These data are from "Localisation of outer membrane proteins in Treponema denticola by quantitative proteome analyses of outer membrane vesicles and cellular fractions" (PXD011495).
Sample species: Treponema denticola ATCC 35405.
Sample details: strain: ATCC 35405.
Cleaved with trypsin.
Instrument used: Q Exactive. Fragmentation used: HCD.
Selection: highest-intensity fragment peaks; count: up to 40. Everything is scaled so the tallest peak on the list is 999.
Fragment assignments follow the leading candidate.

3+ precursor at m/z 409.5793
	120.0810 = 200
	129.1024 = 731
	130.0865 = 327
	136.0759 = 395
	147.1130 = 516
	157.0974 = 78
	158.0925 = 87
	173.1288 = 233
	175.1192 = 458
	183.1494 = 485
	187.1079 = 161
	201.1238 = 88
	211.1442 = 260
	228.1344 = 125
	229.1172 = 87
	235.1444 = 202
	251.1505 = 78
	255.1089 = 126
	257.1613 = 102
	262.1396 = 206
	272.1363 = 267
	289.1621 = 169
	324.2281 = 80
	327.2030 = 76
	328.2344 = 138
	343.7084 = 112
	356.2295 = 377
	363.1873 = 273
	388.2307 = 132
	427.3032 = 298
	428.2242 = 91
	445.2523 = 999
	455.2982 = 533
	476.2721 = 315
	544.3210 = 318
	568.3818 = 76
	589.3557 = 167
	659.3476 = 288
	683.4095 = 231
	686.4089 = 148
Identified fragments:
120.0810  b3-H2O++
129.1024  int VG-CO
157.0974  int VG
158.0925  y1-NH3
175.1192  y1
201.1238  int ID-CO
228.1344  int GAV
229.1172  int ID
257.1613  b3
272.1363  y2-NH3
289.1621  y2
327.2030  int GAVV
328.2344  a4
356.2295  b4
388.2307  y3
427.3032  a5
428.2242  y4-NH3
445.2523  y4
455.2982  b5
544.3210  y5
568.3818  b6
659.3476  y6
683.4095  b7
Leading candidate: KGAVVIDVGVNR
Match confidence: 99%
Formula: C53H95N17O16 | Calculated monoisotopic mass: 1225.7143 Da | Mass error: +1.5 ppm | Share of listed intensity explained: 59% | Backbone bonds with an ion: 9 of 11 | Order taken from the database: K1-A3